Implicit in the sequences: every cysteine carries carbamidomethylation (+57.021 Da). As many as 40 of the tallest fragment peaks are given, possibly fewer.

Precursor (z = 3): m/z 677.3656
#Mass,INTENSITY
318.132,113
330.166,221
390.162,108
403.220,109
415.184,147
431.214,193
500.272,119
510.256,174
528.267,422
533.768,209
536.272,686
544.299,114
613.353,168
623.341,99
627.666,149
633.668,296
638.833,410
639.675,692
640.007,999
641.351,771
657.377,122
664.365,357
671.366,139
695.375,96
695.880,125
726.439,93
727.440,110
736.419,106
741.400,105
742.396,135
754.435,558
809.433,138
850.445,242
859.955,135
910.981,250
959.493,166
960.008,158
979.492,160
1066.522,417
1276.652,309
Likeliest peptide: no peptide assigned
Precursor neutral mass: 2029.075 Da

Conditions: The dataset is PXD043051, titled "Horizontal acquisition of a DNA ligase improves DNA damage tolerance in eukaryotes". The material is from Adineta vaga. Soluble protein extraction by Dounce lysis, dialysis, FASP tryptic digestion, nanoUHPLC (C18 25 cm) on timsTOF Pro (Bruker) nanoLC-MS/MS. The proteins had been digested by trypsin. Recorded on timsTOF Pro.